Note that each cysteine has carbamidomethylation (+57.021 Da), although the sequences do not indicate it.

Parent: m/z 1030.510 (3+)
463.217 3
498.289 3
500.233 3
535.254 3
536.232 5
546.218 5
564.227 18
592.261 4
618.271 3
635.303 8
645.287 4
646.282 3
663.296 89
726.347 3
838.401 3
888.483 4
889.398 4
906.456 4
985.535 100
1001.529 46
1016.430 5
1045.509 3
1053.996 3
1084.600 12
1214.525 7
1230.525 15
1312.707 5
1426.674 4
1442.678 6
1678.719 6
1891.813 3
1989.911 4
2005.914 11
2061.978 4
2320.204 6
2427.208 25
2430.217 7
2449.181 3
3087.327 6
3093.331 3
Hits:
  EAEYAVP(ox)IQDCSDIAVDIVPPSLEAMLK, 90%
Molecular formula: C135H217N31O47S2
Intensity explained: 65%
Residues the ladder does not order: E1-A5, P7-A15, D17-I18, P21-K28
Fragment ions:
985.535 y9
663.296 b6
2427.208 y22
564.227 b5
1084.600 y10
2005.914 b18
635.303 a6
1678.719 b15
546.218 b5-H2O
536.232 a5
1312.707 y12
888.483 y8
645.287 b6-H2O
463.217 internal-EYAV

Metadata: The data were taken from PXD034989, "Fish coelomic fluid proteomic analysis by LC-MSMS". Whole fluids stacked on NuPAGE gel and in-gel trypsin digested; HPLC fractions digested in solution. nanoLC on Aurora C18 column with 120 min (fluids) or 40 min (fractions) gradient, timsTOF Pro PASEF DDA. Proteolysis was carried out with trypsin. The peptides were measured on timsTOF Pro.